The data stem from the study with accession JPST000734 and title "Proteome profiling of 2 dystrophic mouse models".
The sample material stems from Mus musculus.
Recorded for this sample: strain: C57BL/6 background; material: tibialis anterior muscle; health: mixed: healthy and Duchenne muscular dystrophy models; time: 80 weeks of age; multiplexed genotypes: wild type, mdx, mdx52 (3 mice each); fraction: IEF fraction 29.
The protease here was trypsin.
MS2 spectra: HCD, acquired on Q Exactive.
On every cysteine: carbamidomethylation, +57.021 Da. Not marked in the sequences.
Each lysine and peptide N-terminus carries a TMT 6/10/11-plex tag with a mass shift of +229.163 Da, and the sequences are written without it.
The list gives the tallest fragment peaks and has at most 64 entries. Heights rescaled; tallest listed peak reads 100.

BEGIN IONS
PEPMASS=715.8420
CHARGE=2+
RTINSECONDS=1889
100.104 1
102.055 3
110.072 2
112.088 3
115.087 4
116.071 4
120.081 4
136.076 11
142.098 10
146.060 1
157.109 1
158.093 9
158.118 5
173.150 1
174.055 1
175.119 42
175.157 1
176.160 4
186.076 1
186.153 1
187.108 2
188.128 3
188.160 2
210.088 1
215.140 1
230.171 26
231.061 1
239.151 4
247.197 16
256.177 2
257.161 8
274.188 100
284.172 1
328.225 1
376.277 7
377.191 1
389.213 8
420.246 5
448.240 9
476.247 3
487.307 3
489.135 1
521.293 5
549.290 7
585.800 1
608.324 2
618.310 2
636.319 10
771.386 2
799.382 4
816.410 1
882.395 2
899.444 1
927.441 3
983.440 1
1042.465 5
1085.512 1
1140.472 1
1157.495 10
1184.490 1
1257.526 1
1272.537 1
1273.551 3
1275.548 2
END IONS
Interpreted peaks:
175.119 → y(1)
274.188 → y(2)
389.213 → y(3)
882.395 → y(7)
983.440 → y(8)
448.240 → b(1)
549.290 → b(2)
636.319 → b(3)
799.382 → b(4)
927.441 → b(5)
1042.465 → b(6)
1157.495 → b(7)
157.109 → y(1)-H2O
158.093 → y(1)-NH3
256.177 → y(2)-H2O
257.161 → y(2)-NH3
618.310 → b(3)-H2O
1140.472 → b(7)-NH3
420.246 → a(1)
521.293 → a(2)
608.324 → a(3)
771.386 → a(4)
899.444 → a(5)
231.061 → internal DD
112.088 → immonium R-NH3
136.076 → immonium Y
230.171 → cleaved tag
Possible identities:
1. W[Dioxidation]TSYQDDVR | 90%
Modified residues: dioxidation on W1
Mass error: +1.2 ppm
Share of listed intensity explained: 73%
Source protein: Nesprin-1 (Syne1, Q6ZWR6)
Location: 3389-3397
Neutral mass: 1429.669 Da
Residues the ladder does not order: none